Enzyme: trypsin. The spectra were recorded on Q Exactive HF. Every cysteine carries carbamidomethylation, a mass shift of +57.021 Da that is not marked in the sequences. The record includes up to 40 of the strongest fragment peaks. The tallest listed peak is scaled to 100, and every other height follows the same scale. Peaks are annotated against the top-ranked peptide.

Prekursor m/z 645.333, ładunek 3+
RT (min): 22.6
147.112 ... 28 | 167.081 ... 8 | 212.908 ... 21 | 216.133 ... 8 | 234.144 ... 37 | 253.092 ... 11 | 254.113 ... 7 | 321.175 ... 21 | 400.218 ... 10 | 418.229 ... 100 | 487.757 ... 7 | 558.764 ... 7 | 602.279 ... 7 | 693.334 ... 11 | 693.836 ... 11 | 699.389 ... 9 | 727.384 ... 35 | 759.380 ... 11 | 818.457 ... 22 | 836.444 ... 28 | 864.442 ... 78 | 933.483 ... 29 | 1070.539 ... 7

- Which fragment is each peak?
  418.229 y4
864.442 b8
234.144 y2
727.384 b7
933.483 y9
836.444 a8
147.112 y1
818.457 y8
321.175 y3
693.836 b13-17(2+)
693.334 b13-18(2+)
253.092 internal HD
400.218 y4-18
699.389 a7
216.133 y2-18
1070.539 y10
602.279 b11(2+)
558.764 b10(2+)

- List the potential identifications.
  1. LRNANSAHHDSVTLPSSK [secure]

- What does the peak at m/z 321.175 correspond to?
  Assignment for m/z 321.175: y3, i.e. the last 3 residues (SSK), charge 1+.

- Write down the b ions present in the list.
  b7, b8, b10 and b11.

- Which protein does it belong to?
  Small ribosomal subunit protein uS8 (rpsH, A0A4Y4B6G3, Microbacterium maritypicum), residues 14 to 31.